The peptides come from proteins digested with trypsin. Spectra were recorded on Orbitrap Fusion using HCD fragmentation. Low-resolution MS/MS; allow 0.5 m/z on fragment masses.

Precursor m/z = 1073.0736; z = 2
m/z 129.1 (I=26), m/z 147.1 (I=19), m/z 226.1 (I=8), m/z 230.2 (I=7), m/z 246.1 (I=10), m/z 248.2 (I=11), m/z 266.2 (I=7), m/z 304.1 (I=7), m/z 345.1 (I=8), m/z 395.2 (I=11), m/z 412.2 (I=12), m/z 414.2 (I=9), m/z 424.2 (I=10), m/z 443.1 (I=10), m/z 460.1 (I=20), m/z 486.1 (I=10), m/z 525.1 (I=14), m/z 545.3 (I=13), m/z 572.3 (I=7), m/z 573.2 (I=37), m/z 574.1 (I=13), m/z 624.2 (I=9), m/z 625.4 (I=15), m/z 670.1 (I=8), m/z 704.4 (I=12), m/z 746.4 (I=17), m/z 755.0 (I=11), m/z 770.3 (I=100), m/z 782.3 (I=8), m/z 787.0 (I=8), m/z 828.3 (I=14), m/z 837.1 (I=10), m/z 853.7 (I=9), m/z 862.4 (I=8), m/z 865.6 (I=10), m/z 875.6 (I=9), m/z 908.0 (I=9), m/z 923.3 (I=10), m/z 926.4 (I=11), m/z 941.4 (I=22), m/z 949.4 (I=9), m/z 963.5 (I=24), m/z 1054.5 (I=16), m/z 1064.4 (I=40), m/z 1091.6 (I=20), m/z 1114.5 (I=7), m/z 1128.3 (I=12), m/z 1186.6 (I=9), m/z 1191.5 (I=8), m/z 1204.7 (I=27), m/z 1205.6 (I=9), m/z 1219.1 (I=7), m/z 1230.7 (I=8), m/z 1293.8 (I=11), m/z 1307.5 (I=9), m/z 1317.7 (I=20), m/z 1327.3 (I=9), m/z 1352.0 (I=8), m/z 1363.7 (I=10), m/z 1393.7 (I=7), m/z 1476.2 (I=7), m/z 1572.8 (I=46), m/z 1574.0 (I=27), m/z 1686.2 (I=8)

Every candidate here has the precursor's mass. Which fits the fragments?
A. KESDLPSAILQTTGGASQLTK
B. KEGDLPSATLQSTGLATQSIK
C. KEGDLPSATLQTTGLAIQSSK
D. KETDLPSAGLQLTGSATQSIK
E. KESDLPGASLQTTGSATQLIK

KESDLPSAILQTTGGASQLTK, choice A. b and y ions matched to peaks: 20 for A, 2 for B, 3 for C, 2 for D and 10 for E.

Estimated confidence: 0.99
Fragment matches:
* 147.1 = y1
* 248.2 = y2
* 704.4 = y7
* 862.4 = y9
* 963.5 = y10
* 1091.6 = y11
* 1204.7 = y12
* 1317.7 = y13
* 1572.8 = y16
* 787.0 = y16(2+)
* 1686.2 = y17
* 345.1 = b3
* 460.1 = b4
* 573.2 = b5
* 670.1 = b6
* 828.3 = b8
* 941.4 = b9
* 1054.5 = b10
* 129.1 = y1-H2O
* 1186.6 = y12-H2O
* 443.1 = b4-NH3
* 923.3 = b9-H2O
* 545.3 = a5
* 1064.4 = prec-H2O(2+)
* 574.1 = b5 13C
* 1205.6 = y12 13C
* 1574.0 = y16 13C